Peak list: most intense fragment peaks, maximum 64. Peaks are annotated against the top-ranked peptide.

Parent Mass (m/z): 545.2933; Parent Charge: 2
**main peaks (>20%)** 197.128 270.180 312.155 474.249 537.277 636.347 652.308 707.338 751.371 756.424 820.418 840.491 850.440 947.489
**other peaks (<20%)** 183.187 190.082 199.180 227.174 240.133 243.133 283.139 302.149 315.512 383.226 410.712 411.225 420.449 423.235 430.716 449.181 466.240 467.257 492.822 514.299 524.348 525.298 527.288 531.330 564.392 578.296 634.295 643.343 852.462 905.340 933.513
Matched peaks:
y(3) +YQR	466.240
y(4) +A	537.277
y(5) +V	636.347
y(6) +D	751.371
y(7) +V	850.440
y(8) +P	947.489
y(8)^2+	474.249
b(2) +[+43.0058]-VP	240.133
PV internal	197.128
PVD internal	312.155
PVDV internal	411.225
Matches:
1. [+43.0058]-VPVDVAYQR 0.90
Mods: carbamylation on the N-terminus
Calculated mass: 1088.5615 Da
Mass error: +9.7 ppm
Share of listed intensity explained: 49%
Bond coverage: 6 of 8
Measured neutral mass: 1088.572 Da

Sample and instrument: Species of origin: Homo sapiens. Conditions of this sample: strain: BT-474; material: cultured breast cancer cells; extract: full proteome, hydrophilic strong anion exchange fractionation; fraction: 8. Enzyme: trypsin. Fragmentation technique: HCD.